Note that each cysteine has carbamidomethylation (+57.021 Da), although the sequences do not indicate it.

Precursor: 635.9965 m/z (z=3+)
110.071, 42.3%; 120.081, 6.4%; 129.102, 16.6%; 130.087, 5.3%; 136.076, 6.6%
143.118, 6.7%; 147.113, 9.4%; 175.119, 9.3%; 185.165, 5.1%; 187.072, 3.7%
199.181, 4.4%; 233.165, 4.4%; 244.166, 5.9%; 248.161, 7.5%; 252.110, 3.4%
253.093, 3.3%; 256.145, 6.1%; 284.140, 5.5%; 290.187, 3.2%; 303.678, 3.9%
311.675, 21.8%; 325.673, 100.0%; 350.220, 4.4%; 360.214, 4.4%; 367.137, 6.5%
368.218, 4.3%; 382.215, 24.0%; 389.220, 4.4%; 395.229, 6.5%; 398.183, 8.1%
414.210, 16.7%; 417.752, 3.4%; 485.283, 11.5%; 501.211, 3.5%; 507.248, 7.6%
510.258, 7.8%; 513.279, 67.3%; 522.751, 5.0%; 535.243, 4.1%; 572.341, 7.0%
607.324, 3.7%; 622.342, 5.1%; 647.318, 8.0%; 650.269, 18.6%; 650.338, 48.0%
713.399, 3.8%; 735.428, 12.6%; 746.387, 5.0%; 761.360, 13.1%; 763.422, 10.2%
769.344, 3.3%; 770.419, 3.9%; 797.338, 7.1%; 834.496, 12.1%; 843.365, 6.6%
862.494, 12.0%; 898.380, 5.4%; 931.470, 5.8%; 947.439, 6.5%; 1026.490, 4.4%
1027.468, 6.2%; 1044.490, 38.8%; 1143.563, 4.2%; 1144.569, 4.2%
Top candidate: RGAEVHLVPWNHDFTK
Confidence in the match: almost certain
Also possible: none
Modified residues: none; Monoisotopic mass: 1904.9646 Da; Share of listed intensity explained: 80%; Protein's organism: Homo sapiens
Marked peaks:
147.113,y1 +K
248.161,y2 +T
395.229,y3 +F
510.258,y4 +D
647.318,y5 +H
761.360,y6 +N
947.439,y7 +W
1044.490,y8 +P
522.751,y8++
1143.563,y9 +V
414.210,b4
513.279,b5 +V
650.338,b6 +H
325.673,b6++
763.422,b7 +L
382.215,b7++
862.494,b8 +V
129.102,y1-H2O
130.087,y1-NH3
1026.490,y8-H2O
1027.468,y8-NH3
485.283,a5
622.342,a6
735.428,a7
834.496,a8
252.110,NH internal
253.093,HD internal
256.145,PW-CO internal
284.140,PW internal
350.220,VHL internal
367.137,NHD internal
398.183,PWN internal
501.211,HDFT internal
535.243,PWNH internal
650.269,PWNHD internal
797.338,PWNHDF internal
110.071,imm(H)
120.081,imm(F)
1144.569,y9 M+1

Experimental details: The sample is from Homo sapiens. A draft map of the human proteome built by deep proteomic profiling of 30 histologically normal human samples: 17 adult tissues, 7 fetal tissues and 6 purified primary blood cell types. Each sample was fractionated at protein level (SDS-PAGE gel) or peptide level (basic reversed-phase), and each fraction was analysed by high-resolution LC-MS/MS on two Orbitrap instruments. Recorded for this sample: clinical group: histologically normal; time: adult; material: liver; extract: SDS-PAGE gel protein fractionation; method: gel fractionation, LTQ Orbitrap Elite; fraction: 03. Digestion of the proteins employed trypsin. MS2 fragmentation method: HCD.